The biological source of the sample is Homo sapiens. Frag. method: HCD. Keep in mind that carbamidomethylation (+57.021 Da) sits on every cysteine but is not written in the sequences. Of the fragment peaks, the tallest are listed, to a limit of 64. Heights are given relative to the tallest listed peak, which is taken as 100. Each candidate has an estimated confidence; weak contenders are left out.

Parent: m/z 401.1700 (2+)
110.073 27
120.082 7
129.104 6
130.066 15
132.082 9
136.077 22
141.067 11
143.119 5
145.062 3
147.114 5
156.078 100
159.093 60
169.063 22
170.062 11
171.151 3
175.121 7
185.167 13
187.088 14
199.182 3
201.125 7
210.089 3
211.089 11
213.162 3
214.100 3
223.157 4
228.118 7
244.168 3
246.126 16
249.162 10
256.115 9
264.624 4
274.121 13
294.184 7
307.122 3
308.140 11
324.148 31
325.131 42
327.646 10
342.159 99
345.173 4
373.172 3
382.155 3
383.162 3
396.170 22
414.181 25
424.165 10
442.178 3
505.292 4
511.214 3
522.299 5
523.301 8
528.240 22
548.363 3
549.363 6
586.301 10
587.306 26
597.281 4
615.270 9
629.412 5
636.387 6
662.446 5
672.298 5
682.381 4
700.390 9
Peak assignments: 156.078 = y1 +H, 342.159 = y2 +W, 528.240 = y3 +W, 615.270 = y4 +S, 308.140 = y4++, 672.298 = y5 +G, 324.148 = y2-H2O, 327.646 = y5-H2O++, 169.063 = b2-H2O, 442.178 = b4-H2O, 145.062 = internal GS, 246.126 = internal SW-CO, 274.121 = internal SW, 345.173 = internal WW-CO, 373.172 = internal WW, 110.073 = immonium H, 159.093 = immonium W
Interpretation: EGSWWH (highly likely, 90%)
PTMs: none
Chemical formula: C38H44N10O10
Calculated mass: 800.3242 Da
Explained intensity: 52%
Precursor neutral mass: 800.325 Da
Order not fixed by the main ion series: none